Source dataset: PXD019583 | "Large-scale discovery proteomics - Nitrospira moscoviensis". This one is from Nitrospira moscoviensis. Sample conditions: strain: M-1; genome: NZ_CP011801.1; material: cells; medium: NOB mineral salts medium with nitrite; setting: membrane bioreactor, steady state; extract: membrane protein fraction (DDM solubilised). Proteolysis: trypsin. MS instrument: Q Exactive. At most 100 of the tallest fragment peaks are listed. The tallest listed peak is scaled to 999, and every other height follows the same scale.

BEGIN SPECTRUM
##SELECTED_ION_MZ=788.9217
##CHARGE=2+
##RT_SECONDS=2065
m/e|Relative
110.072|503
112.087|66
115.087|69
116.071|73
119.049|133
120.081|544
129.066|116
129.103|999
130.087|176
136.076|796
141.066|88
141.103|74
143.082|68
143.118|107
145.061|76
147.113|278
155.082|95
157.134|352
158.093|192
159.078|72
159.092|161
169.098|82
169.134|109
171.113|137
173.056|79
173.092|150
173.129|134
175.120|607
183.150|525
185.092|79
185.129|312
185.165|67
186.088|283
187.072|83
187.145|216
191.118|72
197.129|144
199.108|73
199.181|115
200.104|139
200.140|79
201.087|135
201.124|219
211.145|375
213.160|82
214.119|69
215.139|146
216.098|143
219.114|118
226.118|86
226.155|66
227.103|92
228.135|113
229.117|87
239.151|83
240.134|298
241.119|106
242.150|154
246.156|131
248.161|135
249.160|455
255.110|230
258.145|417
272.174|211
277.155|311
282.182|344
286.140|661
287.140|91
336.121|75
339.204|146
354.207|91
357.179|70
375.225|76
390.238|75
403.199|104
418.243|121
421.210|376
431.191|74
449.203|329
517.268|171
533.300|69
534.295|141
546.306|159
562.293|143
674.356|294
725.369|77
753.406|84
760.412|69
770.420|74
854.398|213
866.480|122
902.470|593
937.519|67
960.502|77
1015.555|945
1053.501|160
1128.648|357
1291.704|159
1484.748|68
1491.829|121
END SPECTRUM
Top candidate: N[Deamidated]GIYIIDLQQTAAR
Chance of being right: 0.98
Lower-ranked matches: -
PTMs: deamidation on N1; Molecular formula: C69H113N19O23; Explained intensity: 35%; Backbone bonds with an ion: 10 of 13; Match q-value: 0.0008; From protein: Small ribosomal subunit protein uS2 (rpsB, A0A0K2GB56); Protein positions: 36-49; Organism: Nitrospira moscoviensis; Neutral mass: 1575.829 Da; Residues whose order the peaks leave open: N1-G2, D7-L8, T11-A12
Fragment annotation:
m/z 1015.56: y9
m/z 136.08: immonium Y
m/z 286.14: b3
m/z 175.12: y1
m/z 902.47: y8
m/z 258.15: a3
m/z 421.21: a4
m/z 1128.65: y10
m/z 449.20: b4
m/z 674.36: y6
m/z 158.09: y1-NH3
m/z 546.31: y5
m/z 1291.70: y11
m/z 562.29: b5
m/z 534.30: a5
m/z 246.16: y2
m/z 418.24: y4
m/z 173.06: b2
m/z 145.06: a2
m/z 390.24: internal IYI
m/z 770.42: y7-NH3
m/z 431.19: b4-H2O
m/z 357.18: internal DLQ
m/z 112.09: immonium R-NH3